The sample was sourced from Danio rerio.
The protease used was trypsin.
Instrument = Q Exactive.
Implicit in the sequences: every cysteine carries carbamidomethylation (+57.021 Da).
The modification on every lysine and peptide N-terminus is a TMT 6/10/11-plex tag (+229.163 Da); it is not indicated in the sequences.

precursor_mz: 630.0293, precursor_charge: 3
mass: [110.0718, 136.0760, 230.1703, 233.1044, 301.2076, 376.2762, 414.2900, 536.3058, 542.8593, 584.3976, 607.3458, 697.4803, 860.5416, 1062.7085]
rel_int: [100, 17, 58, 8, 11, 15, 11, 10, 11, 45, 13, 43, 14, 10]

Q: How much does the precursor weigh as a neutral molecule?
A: Taking the proton mass 1.00728 off the m/z and then multiplying by 3 gives 1887.066 Da.

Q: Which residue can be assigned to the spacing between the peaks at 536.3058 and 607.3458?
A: Delta = 71.0400; match: alanine (A) (residue mass 71.0371).

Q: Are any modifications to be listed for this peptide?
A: No modification to report.

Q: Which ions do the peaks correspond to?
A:
y1 376.28
y2 536.31
y3 607.35
b1 301.21
b2 414.29
b4 584.40
b5 697.48
b6 860.54
immonium H 110.07
immonium Y 136.08
cleaved tag 230.17

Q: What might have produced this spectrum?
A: ALIGLYHGQVACK
Estimated confidence: very strong
Other contenders: nothing close

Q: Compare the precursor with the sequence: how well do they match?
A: Error in ppm: -7.7 (calculated m/z 630.0341).

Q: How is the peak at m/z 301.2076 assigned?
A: Identity of m/z 301.2076: b1 - the first residue (A), charge 1+.